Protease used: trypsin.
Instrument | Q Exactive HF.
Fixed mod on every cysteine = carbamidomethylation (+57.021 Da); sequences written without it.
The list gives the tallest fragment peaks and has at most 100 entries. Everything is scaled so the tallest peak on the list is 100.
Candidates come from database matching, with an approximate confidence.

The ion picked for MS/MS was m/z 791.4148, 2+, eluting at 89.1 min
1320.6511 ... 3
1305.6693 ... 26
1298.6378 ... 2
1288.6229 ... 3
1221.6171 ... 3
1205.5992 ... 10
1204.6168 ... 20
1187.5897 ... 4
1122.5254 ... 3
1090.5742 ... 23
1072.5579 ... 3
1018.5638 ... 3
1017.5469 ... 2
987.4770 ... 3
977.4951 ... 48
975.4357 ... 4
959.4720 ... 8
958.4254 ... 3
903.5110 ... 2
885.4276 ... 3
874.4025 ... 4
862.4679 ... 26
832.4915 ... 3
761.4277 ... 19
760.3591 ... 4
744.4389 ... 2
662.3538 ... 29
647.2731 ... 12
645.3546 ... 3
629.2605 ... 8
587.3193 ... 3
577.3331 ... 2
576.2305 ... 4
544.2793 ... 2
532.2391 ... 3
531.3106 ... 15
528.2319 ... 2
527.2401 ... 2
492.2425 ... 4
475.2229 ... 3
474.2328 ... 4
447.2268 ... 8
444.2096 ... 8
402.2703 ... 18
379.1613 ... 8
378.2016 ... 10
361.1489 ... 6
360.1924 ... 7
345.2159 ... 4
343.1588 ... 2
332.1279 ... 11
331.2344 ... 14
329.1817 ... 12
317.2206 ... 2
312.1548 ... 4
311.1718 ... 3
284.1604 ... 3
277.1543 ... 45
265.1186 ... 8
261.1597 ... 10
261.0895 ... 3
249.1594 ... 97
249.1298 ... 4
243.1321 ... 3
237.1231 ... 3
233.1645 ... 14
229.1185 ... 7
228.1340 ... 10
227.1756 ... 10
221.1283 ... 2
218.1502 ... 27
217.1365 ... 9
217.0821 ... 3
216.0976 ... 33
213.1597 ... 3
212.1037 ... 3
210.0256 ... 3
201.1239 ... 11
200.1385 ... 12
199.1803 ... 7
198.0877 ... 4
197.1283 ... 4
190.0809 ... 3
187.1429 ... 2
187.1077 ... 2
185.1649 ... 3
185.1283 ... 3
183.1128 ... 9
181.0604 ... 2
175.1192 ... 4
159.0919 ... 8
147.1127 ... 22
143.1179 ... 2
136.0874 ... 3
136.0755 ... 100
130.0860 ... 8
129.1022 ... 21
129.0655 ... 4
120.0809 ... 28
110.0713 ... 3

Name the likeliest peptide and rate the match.
LYTNLDTVMEAIAK (99%)

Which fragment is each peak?
y1-H2O+ (129.1022) | y1-NH3+ (130.0860) | immonium Y (136.0755) | y1+ (147.1127) | internal AI (185.1283) | internal TN-H2O (198.0877) | y2-H2O+ (200.1385) | y2-NH3+ (201.1239) | internal TN (216.0976) | internal DT (217.0821) | y2+ (218.1502) | internal NL (228.1340) | internal LD (229.1185) | internal YT-CO (237.1231) | a2+ (249.1594) | internal ME (261.0895) | internal YT (265.1186) | b2+ (277.1543) | internal TNL-H2O (311.1718) | internal TNL (329.1817) | y3+ (331.2344) | internal MEA (332.1279) | internal NLD (343.1588) | b3-H2O+ (360.1924) | internal YTN-H2O (361.1489) | b3+ (378.2016) | internal YTN (379.1613) | y4+ (402.2703) | internal TNLD (444.2096) | b4-H2O+ (474.2328) | b4-NH3+ (475.2229) | b4+ (492.2425) | y5+ (531.3106) | b5-H2O+ (587.3193) | y6+ (662.3538) | y7+ (761.4277) | y8+ (862.4679) | y9+ (977.4951) | y10+ (1090.5742) | y11-NH3+ (1187.5897) | y11+ (1204.6168) | y12+ (1305.6693)

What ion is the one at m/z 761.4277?
mz=761.4277; ion=y7+; description=the last 7 residues (VMEAIAK), charge 1+

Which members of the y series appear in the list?
y1, y2, y3, y4, y5, y6, y7, y8, y9, y10, y11 and y12.

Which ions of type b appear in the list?
b2, b3 and b4.

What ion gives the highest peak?
m/z 136.0755 is identified as immonium Y, representing the immonium ion of tyrosine.